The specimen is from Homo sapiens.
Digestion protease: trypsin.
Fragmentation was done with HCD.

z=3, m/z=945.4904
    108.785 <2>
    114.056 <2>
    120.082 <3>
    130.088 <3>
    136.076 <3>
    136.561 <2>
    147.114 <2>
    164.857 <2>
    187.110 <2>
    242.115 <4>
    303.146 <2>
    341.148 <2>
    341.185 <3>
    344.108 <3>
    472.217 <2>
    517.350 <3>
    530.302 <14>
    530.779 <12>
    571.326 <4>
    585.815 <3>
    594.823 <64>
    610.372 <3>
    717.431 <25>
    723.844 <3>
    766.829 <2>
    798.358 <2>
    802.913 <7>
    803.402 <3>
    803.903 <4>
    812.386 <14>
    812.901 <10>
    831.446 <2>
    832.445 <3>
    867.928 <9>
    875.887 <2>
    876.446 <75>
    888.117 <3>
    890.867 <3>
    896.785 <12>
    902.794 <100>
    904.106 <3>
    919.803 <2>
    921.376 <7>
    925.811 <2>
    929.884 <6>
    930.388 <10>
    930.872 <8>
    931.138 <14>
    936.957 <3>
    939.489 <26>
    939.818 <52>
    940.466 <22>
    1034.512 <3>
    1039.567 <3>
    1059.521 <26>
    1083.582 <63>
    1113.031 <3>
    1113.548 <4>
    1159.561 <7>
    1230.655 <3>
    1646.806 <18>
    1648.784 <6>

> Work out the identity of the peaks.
{"y1 +K": 147.114, "y4 +TLR": 517.350, "y6 +AE": 717.431, "y9++ +RAD": 530.302, "y10++ +E": 594.823, "y14++": 802.913, "y15++ +F": 876.446, "b1 +(+42.01)-A": 114.056, "b2 +Q": 242.115, "b3 +V": 341.185, "b5 +LR": 610.372, "b10": 1083.582, "b11 +F": 1230.655, "b15": 1646.806, "b19++": 1059.521, "b21++ +AE": 1159.561, "y1-NH3": 130.088, "y10-H2O++": 585.815, "y15-NH3++": 867.928, "p-H2O+++": 939.489, "p-NH3+++": 939.818, "int(DERA)": 472.217, "imm. F": 120.082}

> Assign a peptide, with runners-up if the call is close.
(+42.01)-AQVLRGTVTDFPGFDERADAETLRK - 0.99